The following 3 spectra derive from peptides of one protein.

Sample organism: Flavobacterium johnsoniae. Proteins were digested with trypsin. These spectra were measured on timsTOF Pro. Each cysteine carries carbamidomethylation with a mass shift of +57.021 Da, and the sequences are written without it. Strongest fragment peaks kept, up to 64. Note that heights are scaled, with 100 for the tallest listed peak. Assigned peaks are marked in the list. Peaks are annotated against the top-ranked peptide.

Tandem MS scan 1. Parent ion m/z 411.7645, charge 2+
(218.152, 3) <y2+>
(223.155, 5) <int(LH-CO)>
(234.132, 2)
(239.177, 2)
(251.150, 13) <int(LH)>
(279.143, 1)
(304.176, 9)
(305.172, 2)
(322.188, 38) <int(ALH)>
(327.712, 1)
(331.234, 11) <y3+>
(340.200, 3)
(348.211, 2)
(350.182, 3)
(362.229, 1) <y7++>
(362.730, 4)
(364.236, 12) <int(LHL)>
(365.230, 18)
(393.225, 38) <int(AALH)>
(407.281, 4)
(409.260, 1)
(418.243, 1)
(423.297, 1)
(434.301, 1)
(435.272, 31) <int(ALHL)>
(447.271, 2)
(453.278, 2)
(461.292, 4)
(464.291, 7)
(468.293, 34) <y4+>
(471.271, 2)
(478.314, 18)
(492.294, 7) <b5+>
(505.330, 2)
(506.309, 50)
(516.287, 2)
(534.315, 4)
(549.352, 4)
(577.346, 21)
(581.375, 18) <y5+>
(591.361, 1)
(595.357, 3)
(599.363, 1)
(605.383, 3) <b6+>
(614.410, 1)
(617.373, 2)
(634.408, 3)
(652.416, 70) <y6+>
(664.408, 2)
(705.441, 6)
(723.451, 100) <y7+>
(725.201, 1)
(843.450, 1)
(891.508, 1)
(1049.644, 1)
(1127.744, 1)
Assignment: VAALHLAK, confident

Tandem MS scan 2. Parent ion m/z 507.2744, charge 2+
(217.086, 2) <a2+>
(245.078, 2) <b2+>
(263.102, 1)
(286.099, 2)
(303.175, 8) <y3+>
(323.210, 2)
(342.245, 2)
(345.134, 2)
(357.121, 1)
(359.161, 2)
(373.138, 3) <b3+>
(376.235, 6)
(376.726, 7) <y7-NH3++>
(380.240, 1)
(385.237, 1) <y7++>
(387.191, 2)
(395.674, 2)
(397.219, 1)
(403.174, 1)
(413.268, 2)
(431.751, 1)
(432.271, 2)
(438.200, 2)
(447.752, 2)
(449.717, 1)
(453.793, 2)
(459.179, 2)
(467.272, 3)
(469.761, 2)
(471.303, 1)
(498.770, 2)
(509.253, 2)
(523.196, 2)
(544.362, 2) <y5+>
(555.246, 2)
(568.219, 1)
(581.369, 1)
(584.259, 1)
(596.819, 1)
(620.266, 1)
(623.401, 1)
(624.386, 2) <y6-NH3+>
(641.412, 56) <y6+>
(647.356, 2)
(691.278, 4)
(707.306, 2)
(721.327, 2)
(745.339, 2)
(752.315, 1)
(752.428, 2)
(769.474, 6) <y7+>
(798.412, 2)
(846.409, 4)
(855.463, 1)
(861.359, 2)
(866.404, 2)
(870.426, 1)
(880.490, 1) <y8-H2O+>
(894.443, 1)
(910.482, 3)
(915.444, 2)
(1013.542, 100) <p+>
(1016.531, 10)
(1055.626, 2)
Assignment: DEQPLKGAR, confident

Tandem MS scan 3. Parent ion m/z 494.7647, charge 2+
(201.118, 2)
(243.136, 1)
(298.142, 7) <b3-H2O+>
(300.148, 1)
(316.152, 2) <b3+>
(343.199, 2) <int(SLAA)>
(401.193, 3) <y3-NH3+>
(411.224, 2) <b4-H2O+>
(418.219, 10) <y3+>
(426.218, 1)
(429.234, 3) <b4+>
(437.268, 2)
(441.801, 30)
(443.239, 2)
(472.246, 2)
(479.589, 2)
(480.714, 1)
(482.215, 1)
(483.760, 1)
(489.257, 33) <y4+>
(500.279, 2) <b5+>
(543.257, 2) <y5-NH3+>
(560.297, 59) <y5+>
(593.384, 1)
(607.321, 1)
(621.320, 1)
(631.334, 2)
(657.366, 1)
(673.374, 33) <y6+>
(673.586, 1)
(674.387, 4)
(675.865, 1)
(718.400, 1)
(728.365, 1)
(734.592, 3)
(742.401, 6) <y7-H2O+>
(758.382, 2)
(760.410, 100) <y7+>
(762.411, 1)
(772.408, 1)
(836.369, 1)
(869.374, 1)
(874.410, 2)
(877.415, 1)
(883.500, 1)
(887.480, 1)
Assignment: DISLAAWGR, confident

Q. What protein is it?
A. Adenosylhomocysteinase (ahcY, A5FJK3).

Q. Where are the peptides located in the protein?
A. DISLAAWGR (15-23), DEQPLKGAR (45-53), VAALHLAK (400-407).

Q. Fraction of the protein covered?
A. 6%, that is 26 of 438 residues.